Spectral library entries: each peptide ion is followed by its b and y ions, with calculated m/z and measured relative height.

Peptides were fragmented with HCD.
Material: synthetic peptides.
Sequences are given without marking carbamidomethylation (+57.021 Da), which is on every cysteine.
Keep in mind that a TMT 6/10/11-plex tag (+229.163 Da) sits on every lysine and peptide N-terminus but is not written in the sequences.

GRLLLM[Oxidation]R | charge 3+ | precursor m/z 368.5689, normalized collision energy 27
175.119 51 y1+
218.123 6 y3++
222.150 100 b2++
274.665 3 y4++
278.692 11 b3++
287.192 3 b1+
322.154 10 y2+
335.234 16 b4++
391.776 29 b5++
435.238 13 y3+
443.293 17 b2+
465.294 14 b6++
548.323 3 y4+
661.407 2 y5+

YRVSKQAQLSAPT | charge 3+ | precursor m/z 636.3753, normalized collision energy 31
217.118 100 y2+
288.155 8 y3+
546.850 1 b5++
549.335 3 b2+
610.879 2 b6++
630.361 16 y10++
646.398 3 b7++
710.427 14 b8++
766.969 14 b9++
810.485 52 b10++
846.004 54 b11++

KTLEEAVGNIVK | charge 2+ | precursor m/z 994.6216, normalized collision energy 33
376.276 100 y1+
475.344 36 y2+
587.428 24 b1+
588.428 20 y3+
615.379 10 b7++
643.890 10 b8++
700.911 35 b9++
701.411 11 y11++
757.453 18 b10++
759.493 41 y5+
806.987 21 b11++
858.561 12 y6+
929.598 26 y7+
930.602 16 b4+
1058.641 15 y8+
1059.645 28 b5+
1130.682 16 b6+
1187.683 11 y9+
1229.751 15 b7+
1300.767 13 y10+
1400.815 13 b9+
1401.815 27 y11+
1513.899 23 b10+
1612.967 32 b11+

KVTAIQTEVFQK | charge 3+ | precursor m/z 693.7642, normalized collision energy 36
343.752 5 b2++
376.276 100 y1+
394.276 14 b3++
429.794 43 b4++
486.336 38 b5++
504.334 29 y2+
550.366 52 b6++
600.889 29 b7++
651.403 100 y3+
665.411 67 b8++
714.945 14 b9++
750.471 29 y4+
858.581 14 b4+
879.514 14 y5+
971.665 10 b5+
980.561 24 y6+
1099.724 5 b6+
1108.620 10 y7+
1393.789 5 y10+